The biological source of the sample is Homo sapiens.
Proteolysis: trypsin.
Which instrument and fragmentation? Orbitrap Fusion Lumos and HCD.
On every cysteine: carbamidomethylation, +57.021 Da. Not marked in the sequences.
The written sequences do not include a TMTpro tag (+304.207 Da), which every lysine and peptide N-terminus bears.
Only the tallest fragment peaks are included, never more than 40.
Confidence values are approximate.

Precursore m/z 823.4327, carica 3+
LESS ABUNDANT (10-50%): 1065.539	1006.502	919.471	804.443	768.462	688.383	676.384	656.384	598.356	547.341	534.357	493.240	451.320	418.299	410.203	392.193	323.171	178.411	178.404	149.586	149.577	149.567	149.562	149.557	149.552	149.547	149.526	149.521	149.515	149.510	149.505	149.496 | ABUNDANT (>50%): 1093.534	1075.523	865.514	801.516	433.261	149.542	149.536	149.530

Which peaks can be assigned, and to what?
y1 451.320 | y2 598.356 | y4 768.462 | y5 865.514 | y5^2 433.261 | y10^2 688.383 | b1 418.299 | b2 547.341 | b3 676.384 | b4 804.443 | b5 919.471 | b6 1006.502 | b7 1093.534 | y2-CH4SO 534.357 | y5-CH4SO 801.516 | y10-CH4SO^2 656.384 | b7-H2O 1075.523 | a7 1065.539 | int(PPQ) 323.171 | int(SPPQ) 410.203

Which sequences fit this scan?
1. LEEQDSSPPQSTPGLM[Oxidation]K (prob. 99%)

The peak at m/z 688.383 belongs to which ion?
At m/z 688.383 the ion is y10^2, which denotes the last 10 residues (PPQSTPGLMK), charge 2+.

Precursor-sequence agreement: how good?
From the calculated m/z, 823.4327, an error of 0.0 ppm follows.

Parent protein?
Epithelial sodium channel subunit alpha (SCNN1A, P37088), residues 6 to 22.

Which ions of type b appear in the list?
b1, b2, b3, b4, b5, b6 and b7.